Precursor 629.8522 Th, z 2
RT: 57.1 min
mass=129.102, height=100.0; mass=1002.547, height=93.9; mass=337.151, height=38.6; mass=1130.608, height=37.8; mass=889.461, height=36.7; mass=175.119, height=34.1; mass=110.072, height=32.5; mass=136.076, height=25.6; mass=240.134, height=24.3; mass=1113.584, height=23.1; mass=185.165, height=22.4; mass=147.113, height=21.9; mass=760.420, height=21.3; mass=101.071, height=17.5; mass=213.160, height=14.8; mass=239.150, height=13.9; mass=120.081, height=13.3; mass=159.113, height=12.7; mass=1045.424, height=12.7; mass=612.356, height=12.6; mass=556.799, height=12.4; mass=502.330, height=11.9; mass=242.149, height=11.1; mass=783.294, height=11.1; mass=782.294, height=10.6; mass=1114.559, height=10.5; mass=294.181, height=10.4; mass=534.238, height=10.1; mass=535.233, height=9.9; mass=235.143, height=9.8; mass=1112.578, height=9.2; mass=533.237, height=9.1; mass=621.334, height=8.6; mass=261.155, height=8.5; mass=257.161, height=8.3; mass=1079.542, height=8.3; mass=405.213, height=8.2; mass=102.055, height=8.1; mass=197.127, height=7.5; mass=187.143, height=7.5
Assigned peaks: 175.119: y1 +R; 502.330: y4 +TLL; 760.420: y6 +EE; 889.461: y7 +E; 1002.547: y8 +L; 1130.608: y9 +Q; 257.161: b2 +KQ; 1113.584: y9-17; 556.799: y9-18^2; 239.150: b2-18; 240.134: b2-17; 621.334: prec-17^2; 242.149: QL internal; 101.071: Imm-Q; 102.055: Imm-E
Proposed sequence: KQLEEETLLR
Posterior probability: 99%
Modifications: none; Calculated mass: 1257.6929 Da; Share of listed intensity explained: 45%; Order not fixed by the main ion series: T7-L9

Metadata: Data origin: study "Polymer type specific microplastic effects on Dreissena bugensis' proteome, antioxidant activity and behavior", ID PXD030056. Species sampled: Dreissena rostriformis bugensis. Sample details: material: digestive gland. The protease here was trypsin. Data acquired on Q Exactive HF-X.